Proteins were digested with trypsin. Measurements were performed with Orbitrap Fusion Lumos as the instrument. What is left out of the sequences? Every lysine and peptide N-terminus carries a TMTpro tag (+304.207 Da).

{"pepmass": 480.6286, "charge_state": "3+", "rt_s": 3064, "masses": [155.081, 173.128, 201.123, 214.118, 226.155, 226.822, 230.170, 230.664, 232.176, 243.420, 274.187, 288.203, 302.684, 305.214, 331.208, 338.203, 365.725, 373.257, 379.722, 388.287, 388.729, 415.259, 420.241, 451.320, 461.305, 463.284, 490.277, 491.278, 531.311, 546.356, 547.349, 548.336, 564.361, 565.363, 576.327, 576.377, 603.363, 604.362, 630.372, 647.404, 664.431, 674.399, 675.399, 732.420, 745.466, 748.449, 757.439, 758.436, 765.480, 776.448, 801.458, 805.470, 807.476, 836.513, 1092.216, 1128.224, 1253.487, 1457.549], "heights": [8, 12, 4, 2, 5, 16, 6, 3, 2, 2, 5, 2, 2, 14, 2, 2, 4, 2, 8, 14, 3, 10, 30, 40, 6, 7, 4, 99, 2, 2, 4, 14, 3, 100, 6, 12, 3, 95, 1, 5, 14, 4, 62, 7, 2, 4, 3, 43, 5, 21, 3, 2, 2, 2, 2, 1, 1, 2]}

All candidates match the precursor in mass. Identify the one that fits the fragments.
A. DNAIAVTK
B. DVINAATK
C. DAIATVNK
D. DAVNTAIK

Result: C, DAIATVNK. The matched b and y ions number 2 for A, 2 for B, 10 for C and 3 for D.

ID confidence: 0.99
Fragment ions: y1 at 451.32, y2 at 565.36, y3 at 664.43, y4 at 765.48, y5 at 836.51, b1 at 420.24, b2 at 491.28, b3 at 604.36, b4 at 675.40, b5 at 776.45, y2-H2O at 547.35, y2-NH3 at 548.34, y3-NH3 at 647.40, y4-NH3 at 748.45, b5-H2O at 758.44, a2 at 463.28, int(TV-CO) at 173.13, int(TV) at 201.12, int(VN) at 214.12, intact tag at 305.21